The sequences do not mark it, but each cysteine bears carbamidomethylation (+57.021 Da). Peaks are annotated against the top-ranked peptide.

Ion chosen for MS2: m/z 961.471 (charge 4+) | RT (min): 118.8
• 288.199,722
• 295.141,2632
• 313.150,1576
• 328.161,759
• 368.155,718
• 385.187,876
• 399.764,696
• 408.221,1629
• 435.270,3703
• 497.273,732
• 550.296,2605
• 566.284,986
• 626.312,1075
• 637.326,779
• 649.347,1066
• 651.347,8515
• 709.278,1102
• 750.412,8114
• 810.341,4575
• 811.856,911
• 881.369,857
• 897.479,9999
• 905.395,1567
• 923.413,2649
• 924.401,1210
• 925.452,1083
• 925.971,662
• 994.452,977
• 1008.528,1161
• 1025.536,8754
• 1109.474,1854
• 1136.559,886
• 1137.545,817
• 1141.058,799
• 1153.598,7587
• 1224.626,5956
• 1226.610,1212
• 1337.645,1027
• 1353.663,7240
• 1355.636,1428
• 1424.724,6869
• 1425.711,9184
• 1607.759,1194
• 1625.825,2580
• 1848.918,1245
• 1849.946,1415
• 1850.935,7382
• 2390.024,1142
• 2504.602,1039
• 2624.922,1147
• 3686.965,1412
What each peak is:
288.199: y2
435.270: y3
550.296: y4
651.347: y5
750.412: y6
897.479: y7
1025.536: y8
1153.598: y9
1224.626: y10
1353.663: y11
1424.724: y12
1849.946: y16
709.278: b6
810.341: b7
923.413: b8
994.452: b9
1109.474: b10
1008.528: y8-NH3
1136.559: y9-NH3
905.395: b8-H2O
295.141: PQS-H2O internal
313.150: PQS internal
328.161: AQQ internal
497.273: PQSIA internal
626.312: PQSIAE internal
Assignment: IFM[Oxidation]DADTLADAQQQGLTSAPQSIAEAQQFVTDFLR
ID confidence: near certain, 99%
Elemental formula: C167H260N44O58S
Calculated mass: 3841.8469 Da
Share of listed intensity explained: 68%
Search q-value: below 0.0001

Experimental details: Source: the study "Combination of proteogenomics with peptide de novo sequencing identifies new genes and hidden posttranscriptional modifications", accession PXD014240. The specimen is from Sordaria macrospora. Sample details: strain: R19027 (wild type); genotype: wild type; genome: PRJNA391581; material: mycelium; time: 7 days; medium: BMM liquid medium; method: trypsin digestion, pH 8. For digestion, trypsin was used.